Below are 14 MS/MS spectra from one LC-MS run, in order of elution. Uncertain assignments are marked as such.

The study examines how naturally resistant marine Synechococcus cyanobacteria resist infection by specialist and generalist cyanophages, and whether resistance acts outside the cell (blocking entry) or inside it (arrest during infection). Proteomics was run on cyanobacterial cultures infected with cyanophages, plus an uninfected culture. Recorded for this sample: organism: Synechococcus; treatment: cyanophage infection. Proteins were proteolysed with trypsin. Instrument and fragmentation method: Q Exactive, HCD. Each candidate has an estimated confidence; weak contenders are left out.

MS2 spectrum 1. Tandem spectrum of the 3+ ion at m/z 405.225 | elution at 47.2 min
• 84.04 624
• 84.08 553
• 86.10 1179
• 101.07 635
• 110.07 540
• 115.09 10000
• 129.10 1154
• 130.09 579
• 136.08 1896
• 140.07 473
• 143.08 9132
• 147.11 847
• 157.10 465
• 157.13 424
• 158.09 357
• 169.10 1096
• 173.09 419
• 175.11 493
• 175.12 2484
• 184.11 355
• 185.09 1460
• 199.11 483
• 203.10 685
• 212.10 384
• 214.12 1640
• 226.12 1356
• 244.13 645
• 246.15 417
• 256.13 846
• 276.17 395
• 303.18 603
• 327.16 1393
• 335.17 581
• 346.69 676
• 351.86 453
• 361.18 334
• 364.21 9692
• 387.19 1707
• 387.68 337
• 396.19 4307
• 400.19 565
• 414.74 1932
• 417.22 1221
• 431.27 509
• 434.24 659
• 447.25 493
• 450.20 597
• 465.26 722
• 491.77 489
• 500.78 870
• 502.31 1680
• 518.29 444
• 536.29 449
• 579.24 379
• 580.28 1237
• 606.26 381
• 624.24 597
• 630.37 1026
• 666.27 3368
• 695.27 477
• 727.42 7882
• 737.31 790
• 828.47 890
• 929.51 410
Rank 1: AAAATTPQAK(+57.02)AR
Confidence: more likely than not, 70%
Alternatives: none found
Observed mass: 1212.653 Da
Peak labels: 175.12 y1; 246.15 y2; 431.27 y3; 502.31 y4; 630.37 y5; 727.42 y6; 364.21 y6(2+); 828.47 y7; 414.74 y7(2+); 929.51 y8; 465.26 y8(2+); 500.78 y9(2+); 536.29 y10(2+); 143.08 b2; 214.12 b3; 158.09 y1-17; 491.77 y9-18(2+); 115.09 a2; 173.09 int(AT); 175.11 int(TT-28); 185.09 int(TT-18); 199.11 int(TP); 203.10 int(TT); 226.12 int(PQ); 244.13 int(AAT); 327.16 int(TPQ); 84.04 immonium Q-17; 101.07 immonium Q

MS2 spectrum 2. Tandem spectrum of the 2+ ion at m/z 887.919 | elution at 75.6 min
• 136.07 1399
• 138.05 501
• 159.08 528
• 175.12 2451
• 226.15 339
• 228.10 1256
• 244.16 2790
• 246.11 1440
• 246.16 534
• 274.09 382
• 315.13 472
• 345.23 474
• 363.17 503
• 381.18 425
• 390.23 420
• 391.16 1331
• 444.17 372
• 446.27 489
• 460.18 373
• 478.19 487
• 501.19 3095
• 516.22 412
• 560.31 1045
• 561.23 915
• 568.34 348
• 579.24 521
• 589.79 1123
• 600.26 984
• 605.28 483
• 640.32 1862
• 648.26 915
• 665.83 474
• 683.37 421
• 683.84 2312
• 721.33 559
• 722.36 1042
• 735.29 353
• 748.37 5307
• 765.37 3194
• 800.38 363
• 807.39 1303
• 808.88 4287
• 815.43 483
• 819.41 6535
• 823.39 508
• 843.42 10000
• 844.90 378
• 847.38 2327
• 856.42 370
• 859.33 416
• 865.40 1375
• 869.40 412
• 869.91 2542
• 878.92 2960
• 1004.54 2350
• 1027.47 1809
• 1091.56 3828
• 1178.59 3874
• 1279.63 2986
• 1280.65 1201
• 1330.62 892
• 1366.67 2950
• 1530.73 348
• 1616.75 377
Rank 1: SASYSTSSK(+57.02)AGMNTVAR
Confidence: more likely than not, 75%
Alternatives: none found
Observed mass: 1773.823 Da
Peak labels: 175.12 y1; 246.16 y2; 345.23 y3; 446.27 y4; 560.31 y5; 748.37 y7; 819.41 y8; 1091.56 y10; 1178.59 y11; 589.79 y11(2+); 1279.63 y12; 640.32 y12(2+); 1366.67 y13; 683.84 y13(2+); 765.37 y14(2+); 1616.75 y15; 808.88 y15(2+); 159.08 b2; 246.11 b3; 1027.47 b10; 228.10 b3-18; 391.16 b4-18; 478.19 b5-18; 579.24 b6-18; 878.92 parent-18(2+); 136.07 immonium Y

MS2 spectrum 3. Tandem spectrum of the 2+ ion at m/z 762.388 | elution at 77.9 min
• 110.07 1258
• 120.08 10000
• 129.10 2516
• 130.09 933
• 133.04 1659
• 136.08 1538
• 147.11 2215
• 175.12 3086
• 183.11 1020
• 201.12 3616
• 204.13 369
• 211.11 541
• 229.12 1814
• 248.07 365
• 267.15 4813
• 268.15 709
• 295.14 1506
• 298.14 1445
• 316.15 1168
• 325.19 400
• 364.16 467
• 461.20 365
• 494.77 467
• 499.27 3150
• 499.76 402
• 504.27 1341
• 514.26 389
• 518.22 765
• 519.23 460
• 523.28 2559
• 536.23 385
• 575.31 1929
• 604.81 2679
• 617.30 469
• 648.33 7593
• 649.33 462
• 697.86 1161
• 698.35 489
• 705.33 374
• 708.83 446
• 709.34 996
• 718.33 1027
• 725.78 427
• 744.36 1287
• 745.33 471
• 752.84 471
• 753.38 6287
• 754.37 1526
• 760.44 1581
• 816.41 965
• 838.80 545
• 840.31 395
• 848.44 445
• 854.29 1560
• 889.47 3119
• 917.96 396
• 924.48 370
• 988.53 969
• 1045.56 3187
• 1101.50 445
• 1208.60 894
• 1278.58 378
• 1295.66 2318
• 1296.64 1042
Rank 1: EVSYGVEK(+57.02)AGSNVK
Confidence: more likely than not, 75%
Alternatives: none found
Observed mass: 1522.761 Da
Peak labels: 147.11 y1; 504.27 y5; 575.31 y6; 760.44 y7; 889.47 y8; 988.53 y9; 494.77 y9(2+); 1045.56 y10; 523.28 y10(2+); 604.81 y11(2+); 1295.66 y12; 648.33 y12(2+); 697.86 y13(2+); 229.12 b2; 316.15 b3; 536.23 b5; 1278.58 b12; 129.10 y1-18; 130.09 y1-17; 211.11 b2-18; 298.14 b3-18; 461.20 b4-18; 518.22 b5-18; 617.30 b6-18; 201.12 a2; 753.38 parent-18(2+); 136.08 immonium Y

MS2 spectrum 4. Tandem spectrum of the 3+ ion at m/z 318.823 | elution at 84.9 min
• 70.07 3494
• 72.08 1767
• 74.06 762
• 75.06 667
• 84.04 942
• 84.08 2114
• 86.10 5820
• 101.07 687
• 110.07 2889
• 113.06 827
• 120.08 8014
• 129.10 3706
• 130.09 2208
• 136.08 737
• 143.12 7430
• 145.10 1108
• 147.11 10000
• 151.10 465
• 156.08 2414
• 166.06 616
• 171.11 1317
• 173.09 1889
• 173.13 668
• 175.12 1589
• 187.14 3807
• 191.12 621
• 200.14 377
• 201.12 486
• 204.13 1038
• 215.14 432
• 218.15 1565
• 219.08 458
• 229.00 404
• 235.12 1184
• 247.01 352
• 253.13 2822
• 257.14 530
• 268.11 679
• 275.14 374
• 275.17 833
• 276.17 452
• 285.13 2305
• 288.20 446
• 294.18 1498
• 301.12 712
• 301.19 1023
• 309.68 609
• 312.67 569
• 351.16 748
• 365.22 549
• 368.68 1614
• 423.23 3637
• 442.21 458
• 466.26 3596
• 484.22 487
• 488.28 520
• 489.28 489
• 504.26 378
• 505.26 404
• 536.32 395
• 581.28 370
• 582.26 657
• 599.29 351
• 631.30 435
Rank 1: AFHQAFPH
Confidence: highly likely, 95%
Alternatives: none found
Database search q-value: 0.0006 | Observed mass: 953.447 Da | Termini: one end was not made by the enzyme
Peak labels: 156.08 y1; 253.13 y2; 599.29 y5; 368.68 y6(2+); 442.21 y7(2+); 484.22 b4; 235.12 y2-18; 582.26 y5-17; 191.12 a2; 70.07 immonium P; 84.04 immonium Q-17; 101.07 immonium Q; 110.07 immonium H; 120.08 immonium F

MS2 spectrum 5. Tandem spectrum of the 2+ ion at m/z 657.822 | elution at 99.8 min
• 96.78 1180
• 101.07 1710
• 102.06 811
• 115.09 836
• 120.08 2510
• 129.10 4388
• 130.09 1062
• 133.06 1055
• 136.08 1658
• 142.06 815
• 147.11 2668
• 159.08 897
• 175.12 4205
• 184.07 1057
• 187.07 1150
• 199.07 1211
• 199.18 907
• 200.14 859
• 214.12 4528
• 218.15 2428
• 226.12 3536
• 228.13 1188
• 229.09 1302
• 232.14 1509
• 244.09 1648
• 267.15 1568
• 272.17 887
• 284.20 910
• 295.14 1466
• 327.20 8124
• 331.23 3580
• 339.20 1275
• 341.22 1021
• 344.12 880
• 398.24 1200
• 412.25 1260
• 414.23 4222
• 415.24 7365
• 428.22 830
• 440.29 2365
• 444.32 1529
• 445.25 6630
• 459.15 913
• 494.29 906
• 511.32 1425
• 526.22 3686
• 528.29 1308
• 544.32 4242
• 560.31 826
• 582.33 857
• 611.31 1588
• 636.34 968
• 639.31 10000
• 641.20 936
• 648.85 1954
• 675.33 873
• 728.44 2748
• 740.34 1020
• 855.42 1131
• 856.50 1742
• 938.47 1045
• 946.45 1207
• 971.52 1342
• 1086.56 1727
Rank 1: (+57.02)-GNDDQALVGGVGR
Confidence: more likely than not, 70%
Alternatives: none found
Observed mass: 1313.629 Da
Peak labels: 175.12 y1; 232.14 y2; 445.25 y5; 544.32 y6; 728.44 y8; 856.50 y9; 971.52 y10; 1086.56 y11; 229.09 b2; 344.12 b3; 459.15 b4; 428.22 y5-17; 641.20 b6-17; 214.12 int(VGG); 284.20 int(ALV); 327.20 int(LVGG); 341.22 int(ALVG); 101.07 immonium Q

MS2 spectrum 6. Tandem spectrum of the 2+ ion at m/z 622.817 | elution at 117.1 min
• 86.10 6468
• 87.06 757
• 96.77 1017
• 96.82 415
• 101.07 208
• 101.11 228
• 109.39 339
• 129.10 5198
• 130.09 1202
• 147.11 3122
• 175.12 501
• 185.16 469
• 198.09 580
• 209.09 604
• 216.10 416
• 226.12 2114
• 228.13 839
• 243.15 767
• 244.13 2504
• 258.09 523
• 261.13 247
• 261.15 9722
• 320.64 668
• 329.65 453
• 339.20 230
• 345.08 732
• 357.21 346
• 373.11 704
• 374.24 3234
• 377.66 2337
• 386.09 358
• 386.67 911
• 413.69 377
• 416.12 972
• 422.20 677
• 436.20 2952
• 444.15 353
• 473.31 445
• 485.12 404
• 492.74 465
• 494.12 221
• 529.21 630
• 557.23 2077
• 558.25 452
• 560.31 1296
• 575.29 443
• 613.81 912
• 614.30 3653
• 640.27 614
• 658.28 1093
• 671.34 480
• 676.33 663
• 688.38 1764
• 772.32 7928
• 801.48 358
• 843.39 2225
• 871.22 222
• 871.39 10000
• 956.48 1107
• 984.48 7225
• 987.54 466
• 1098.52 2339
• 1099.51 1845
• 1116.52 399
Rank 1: unknown
Observed mass: 1243.619 Da

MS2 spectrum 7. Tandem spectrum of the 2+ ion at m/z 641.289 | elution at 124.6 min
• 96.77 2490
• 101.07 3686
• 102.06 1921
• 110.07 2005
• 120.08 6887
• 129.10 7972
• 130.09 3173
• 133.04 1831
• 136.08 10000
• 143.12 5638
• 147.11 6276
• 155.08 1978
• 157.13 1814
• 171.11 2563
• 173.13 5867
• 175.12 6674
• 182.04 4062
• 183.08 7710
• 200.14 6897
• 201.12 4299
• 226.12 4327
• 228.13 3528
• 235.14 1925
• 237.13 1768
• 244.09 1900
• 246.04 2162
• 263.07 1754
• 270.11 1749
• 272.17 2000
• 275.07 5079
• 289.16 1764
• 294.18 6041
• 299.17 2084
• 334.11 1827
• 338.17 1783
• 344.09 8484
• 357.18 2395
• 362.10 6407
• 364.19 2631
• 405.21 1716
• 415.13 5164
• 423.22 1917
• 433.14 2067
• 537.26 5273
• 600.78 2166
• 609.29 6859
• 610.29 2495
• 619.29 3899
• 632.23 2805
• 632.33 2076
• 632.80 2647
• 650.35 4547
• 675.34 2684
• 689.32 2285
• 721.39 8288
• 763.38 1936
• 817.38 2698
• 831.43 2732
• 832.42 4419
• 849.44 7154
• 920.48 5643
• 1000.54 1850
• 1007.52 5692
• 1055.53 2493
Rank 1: (+27.99)-DMSAQALNEFK
Confidence: highly likely, 90%
Alternatives: none found
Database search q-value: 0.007 | Observed mass: 1280.563 Da
Peak labels: 147.11 y1; 294.18 y2; 423.22 y3; 537.26 y4; 650.35 y5; 721.39 y6; 849.44 y7; 920.48 y8; 1007.52 y9; 275.07 b2; 362.10 b3; 433.14 b4; 632.23 b6; 129.10 y1-18; 130.09 y1-17; 405.21 y3-18; 831.43 y7-18; 832.42 y7-17; 344.09 b3-18; 415.13 b4-18; 334.11 a3; 200.14 int(LN-28); 228.13 int(LN); 244.09 int(NE); 299.17 int(ALN); 357.18 int(LNE); 101.07 immonium Q; 102.06 immonium E; 120.08 immonium F

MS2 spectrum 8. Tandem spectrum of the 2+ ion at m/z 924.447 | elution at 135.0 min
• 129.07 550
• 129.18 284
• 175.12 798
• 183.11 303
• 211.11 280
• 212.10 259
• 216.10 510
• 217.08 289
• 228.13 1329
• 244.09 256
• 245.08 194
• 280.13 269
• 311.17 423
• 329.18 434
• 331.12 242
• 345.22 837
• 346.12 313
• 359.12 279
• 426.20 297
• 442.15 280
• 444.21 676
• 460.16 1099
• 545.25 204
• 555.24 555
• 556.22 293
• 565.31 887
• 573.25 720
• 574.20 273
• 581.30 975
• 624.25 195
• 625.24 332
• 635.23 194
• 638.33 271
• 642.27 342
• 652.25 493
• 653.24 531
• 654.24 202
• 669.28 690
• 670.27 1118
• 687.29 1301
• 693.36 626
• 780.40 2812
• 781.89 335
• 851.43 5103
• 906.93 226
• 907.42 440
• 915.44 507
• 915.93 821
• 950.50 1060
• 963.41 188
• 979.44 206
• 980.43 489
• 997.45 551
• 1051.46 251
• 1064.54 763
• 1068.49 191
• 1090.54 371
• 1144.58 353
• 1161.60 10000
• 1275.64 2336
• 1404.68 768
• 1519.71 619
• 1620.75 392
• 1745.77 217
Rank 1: not identified
Observed mass: 1846.879 Da

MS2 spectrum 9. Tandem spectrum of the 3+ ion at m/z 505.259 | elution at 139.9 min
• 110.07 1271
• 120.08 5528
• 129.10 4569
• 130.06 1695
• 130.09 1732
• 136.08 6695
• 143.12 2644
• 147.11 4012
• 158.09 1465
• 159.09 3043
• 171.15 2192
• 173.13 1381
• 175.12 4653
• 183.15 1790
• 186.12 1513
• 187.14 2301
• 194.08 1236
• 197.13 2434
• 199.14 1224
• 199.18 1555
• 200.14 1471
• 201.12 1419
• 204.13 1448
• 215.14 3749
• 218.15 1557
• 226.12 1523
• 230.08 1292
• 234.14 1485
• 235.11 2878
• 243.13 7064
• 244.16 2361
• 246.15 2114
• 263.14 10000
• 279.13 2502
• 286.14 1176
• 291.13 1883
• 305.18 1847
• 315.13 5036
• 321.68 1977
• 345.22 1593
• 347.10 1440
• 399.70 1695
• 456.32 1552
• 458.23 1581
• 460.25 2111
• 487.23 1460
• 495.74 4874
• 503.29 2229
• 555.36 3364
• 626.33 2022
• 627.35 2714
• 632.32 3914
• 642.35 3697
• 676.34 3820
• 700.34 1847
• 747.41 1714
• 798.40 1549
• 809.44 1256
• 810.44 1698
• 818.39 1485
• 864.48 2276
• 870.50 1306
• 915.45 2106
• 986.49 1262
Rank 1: NDLK(+57.02)APWEDVAAK
Confidence: about even, 60%
Alternatives: (+57.02)-NDLKAPWEDVAAK [less likely, 15%]
Too few site-determining ions to place the modification firmly.
Observed mass: 1512.755 Da
Peak labels (top candidate): 147.11 y1; 218.15 y2; 503.29 y5; 632.32 y6; 818.39 y7; 915.45 y8; 458.23 y8(2+); 986.49 y9; 230.08 b2; 129.10 y1-18; 130.09 y1-17; 200.14 y2-18; 201.12 y2-17; 159.09 immonium W

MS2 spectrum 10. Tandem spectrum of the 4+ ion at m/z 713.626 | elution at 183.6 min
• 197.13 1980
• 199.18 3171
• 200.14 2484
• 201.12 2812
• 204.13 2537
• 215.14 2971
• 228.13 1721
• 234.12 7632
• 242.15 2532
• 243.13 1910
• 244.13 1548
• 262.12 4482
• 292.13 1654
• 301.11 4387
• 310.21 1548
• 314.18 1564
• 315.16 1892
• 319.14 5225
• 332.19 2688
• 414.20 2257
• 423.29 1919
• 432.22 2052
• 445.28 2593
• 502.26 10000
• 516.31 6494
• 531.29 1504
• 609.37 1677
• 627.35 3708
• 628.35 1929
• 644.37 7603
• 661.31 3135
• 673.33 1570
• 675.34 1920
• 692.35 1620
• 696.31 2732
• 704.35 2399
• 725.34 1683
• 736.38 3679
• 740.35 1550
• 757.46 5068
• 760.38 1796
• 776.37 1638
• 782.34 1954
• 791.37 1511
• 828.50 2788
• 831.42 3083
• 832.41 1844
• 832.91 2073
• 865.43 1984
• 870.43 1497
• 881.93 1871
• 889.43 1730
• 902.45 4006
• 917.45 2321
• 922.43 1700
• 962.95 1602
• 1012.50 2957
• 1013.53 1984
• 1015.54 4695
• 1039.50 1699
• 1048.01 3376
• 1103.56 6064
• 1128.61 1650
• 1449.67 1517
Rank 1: NFGLLTP(+15.99)IEQHHAETYGVALQALQGK
Confidence: less likely, 30%
Alternatives: NFGLLTPIEQHH(+15.99)AETYGVALQALQGK [less likely, 20%]; NFGLLTPIEQH(+15.99)HAETYGVALQALQGK [less likely, 20%]
Too few site-determining ions to place the modification firmly.
Observed mass: 2850.475 Da
Peak labels (top candidate): 204.13 y2; 332.19 y3; 445.28 y4; 516.31 y5; 644.37 y6; 757.46 y7; 828.50 y8; 1103.56 y20(2+); 262.12 b2; 319.14 b3; 432.22 b4; 962.95 b17(2+); 1012.50 b18(2+); 675.34 b18(3+); 1048.01 b19(2+); 902.45 b25(3+); 315.16 y3-17; 627.35 y6-17; 314.18 y6-17(2+); 917.45 y17-17(2+); 628.35 b6-18; 1039.50 b19-17(2+); 234.12 a2; 197.13 int(LT-18); 215.14 int(LT); 228.13 int(GVA); 242.15 int(LQ); 243.13 int(IE)

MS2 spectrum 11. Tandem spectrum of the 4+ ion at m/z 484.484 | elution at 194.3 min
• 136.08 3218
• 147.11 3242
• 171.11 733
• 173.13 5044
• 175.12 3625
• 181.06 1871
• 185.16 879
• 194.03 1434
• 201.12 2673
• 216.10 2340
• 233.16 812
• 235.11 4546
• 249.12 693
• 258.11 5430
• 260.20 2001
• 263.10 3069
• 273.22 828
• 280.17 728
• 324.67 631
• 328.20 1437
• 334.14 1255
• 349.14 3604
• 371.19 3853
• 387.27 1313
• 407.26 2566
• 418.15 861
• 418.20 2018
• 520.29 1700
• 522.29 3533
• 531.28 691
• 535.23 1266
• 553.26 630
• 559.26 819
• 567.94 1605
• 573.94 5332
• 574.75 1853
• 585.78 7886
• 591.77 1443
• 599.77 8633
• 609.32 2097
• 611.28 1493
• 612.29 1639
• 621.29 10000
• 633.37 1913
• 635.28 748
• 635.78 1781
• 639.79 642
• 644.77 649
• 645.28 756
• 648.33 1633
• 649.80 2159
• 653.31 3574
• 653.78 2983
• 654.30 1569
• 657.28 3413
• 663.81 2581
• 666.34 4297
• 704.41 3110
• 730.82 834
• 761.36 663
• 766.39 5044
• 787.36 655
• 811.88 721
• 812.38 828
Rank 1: not identified
Observed mass: 1933.907 Da

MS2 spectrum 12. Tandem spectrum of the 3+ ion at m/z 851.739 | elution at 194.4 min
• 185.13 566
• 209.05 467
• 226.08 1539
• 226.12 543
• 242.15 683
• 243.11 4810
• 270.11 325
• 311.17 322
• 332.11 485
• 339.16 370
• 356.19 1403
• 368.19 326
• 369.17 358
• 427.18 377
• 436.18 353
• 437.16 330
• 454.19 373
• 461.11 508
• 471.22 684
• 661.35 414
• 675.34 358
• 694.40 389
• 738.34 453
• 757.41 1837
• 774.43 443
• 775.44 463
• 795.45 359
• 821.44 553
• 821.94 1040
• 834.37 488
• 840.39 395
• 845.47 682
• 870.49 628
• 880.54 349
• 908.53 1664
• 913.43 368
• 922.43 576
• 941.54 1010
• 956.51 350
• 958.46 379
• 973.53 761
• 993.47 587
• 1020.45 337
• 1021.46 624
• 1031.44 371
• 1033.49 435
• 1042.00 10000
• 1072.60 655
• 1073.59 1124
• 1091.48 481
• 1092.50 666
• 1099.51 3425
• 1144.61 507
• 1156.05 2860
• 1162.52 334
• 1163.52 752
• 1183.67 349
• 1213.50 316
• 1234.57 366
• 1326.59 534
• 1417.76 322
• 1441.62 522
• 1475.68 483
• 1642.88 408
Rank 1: NQIDPGDGE(-18.01)DRDLFELPAEELAK
Confidence: less likely, 5%
Alternatives: NQIDPGDGEDRDLFE(-18.01)LPAEELAK [less likely, 5%]; NQIDPGDGED(-18.01)RDLFELPAEELAK [less likely, 5%]; NQIDPGDGEDRD(-18.01)LFELPAEELAK [less likely, 5%]
Too few site-determining ions to place the modification firmly.
Observed mass: 2552.195 Da
Peak labels (top candidate): 757.41 y7; 870.49 y8; 993.47 y18(2+); 1042.00 y19(2+); 1099.51 y20(2+); 1156.05 y21(2+); 243.11 b2; 356.19 b3; 471.22 b4; 1033.49 y19-17(2+); 226.08 b2-17; 339.16 b3-17; 454.19 b4-17; 185.13 int(LA); 242.15 int(QI); 270.11 int(DPG); 427.18 int(PAEE)

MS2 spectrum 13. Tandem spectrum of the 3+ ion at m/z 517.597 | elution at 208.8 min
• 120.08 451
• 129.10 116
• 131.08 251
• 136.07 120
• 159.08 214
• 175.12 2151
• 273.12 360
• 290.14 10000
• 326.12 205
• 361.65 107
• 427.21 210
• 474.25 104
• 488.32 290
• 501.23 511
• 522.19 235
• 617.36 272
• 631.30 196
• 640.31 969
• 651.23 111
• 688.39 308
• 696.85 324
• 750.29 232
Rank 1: SALPDEVLAESLIR with a calcium ion in place of two protons (+37.947 Da) (unlocalised)
Confidence: highly likely, 90%
Alternatives: none found
Observed mass: 1549.769 Da
Peak labels: 175.12 y1; 488.32 y4; 617.36 y5; 688.39 y6; 640.31 y11(2+); 427.21 y11(3+); 696.85 y12(2+); 159.08 b2; 522.19 b5; 651.23 b6; 750.29 b7; 631.30 y11-18(2+); 131.08 a2

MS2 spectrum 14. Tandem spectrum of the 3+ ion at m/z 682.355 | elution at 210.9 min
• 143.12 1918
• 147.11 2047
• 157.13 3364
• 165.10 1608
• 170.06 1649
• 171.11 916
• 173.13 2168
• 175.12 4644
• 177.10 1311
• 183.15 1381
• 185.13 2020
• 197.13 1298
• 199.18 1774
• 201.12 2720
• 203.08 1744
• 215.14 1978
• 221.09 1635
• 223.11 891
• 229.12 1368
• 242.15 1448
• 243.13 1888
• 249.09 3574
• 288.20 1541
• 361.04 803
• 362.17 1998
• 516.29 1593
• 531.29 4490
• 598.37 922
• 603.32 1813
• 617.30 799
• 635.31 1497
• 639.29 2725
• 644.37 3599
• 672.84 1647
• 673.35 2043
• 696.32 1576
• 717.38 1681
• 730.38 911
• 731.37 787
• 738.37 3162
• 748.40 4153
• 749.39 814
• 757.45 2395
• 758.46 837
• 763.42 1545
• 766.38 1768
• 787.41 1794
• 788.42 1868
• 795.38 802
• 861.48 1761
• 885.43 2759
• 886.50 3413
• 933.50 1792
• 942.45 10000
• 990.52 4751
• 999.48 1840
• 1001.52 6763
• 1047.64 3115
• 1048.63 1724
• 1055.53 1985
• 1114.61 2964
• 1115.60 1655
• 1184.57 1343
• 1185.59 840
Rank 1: K(+57.02)AYQSLLELGFVDTEFK
Confidence: about even, 40%
Alternatives: (+57.02)-KAYQSLLELGFVDTEFK [less likely, 30%]
Too few site-determining ions to place the modification firmly.
Observed mass: 2044.043 Da
Peak labels (top candidate): 147.11 y1; 639.29 y5; 738.37 y6; 885.43 y7; 942.45 y8; 1055.53 y9; 1184.57 y10; 749.39 y13(2+); 635.31 b5; 748.40 b6; 861.48 b7; 990.52 b8; 617.30 b5-18; 730.38 b6-18; 731.37 b6-17